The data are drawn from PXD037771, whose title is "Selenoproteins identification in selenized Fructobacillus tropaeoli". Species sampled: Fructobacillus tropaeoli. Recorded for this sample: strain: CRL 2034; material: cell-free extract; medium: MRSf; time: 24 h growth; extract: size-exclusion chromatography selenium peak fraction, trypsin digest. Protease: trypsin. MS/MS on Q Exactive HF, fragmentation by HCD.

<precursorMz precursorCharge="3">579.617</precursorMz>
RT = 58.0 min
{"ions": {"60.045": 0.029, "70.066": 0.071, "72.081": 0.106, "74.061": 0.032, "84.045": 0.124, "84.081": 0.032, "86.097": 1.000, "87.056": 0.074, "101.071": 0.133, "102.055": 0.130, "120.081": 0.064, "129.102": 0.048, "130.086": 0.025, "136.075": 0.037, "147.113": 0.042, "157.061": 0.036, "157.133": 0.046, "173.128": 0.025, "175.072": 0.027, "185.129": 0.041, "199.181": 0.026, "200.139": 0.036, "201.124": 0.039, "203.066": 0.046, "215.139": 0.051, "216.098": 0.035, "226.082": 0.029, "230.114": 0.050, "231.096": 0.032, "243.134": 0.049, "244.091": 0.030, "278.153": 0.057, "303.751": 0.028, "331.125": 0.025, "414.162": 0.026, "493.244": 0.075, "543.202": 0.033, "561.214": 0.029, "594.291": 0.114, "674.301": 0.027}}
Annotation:
147.113: y1
74.061: y1++
278.153: y2
493.244: y4
594.291: y5
203.066: b2
331.125: b3
561.214: b5
674.301: b6
129.102: y1-H2O
130.086: y1-NH3
414.162: b4-H2O
543.202: b5-H2O
60.045: a1
175.072: a2
215.139: internal LT
216.098: internal SQ
230.114: internal QT
231.096: internal TE
243.134: internal EI
244.091: internal DQ
84.045: E-H2O immonium
84.081: K-NH3 immonium
86.097: L/I immonium
87.056: N immonium
101.071: Q immonium
102.055: E immonium
Top candidate: SDQTEILENLTSQMK (secure)
Modifications: none
Formula: C71H121N19O29S
Theoretical neutral mass: 1735.8298 Da
Explained intensity: 80%
Backbone bonds with an ion: 8 of 14
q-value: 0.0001
Protein match: UvrABC system protein B (uvrB, A0ABM9MZS2)
Protein positions: 628-642
Protein's organism: Fructobacillus tropaeoli
Neutral mass: 1735.829 Da